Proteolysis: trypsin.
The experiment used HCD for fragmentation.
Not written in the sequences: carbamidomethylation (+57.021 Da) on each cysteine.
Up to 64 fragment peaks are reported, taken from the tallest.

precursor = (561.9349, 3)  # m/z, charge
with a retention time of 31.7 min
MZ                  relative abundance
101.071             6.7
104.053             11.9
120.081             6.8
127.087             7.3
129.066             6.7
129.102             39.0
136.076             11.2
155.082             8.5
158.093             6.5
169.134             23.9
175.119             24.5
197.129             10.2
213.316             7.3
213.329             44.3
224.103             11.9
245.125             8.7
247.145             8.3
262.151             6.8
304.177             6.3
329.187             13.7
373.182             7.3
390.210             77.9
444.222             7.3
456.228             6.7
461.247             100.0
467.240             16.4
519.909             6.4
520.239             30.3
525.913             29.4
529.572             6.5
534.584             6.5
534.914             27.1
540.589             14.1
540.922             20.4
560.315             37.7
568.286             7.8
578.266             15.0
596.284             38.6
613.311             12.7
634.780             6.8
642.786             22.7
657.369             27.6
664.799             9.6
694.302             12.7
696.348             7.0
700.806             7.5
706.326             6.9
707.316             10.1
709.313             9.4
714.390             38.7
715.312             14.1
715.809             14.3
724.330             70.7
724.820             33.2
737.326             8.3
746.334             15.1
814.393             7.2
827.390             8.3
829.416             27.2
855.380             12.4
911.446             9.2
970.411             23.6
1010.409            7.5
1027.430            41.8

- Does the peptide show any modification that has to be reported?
  Yes, the peptide bears deamidation on N7.

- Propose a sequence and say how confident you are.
  RFYEQMN[Deamidated]GPVAGASR - 99%

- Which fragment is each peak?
  * 175.119 = y1
* 262.151 = y2
* 390.210 = y4
* 461.247 = y5
* 560.315 = y6
* 657.369 = y7
* 329.187 = y7 2+
* 714.390 = y8
* 829.416 = y9
* 304.177 = b2
* 467.240 = b3
* 596.284 = b4
* 855.380 = b6
* 970.411 = b7
* 1027.430 = b8
* 158.093 = y1-NH3
* 245.125 = y2-NH3
* 373.182 = y4-NH3
* 444.222 = y5-NH3
* 706.326 = b5-H2O
* 707.316 = b5-NH3
* 1010.409 = b8-NH3
* 746.334 = b14-H2O 2+
* 568.286 = a4
* 827.390 = a6
* 127.087 = internal-GP-CO
* 129.066 = internal-AG
* 155.082 = internal-GP
* 169.134 = internal-PV-CO
* 197.129 = internal-PV
* 101.071 = immonium Q
* 104.053 = immonium M
* 120.081 = immonium F
* 136.076 = immonium Y

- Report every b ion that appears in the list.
  b2, b3, b4, b6, b7 and b8.

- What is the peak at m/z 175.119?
  m/z 175.119 corresponds to y1, i.e. the last residue (R), charge 1+.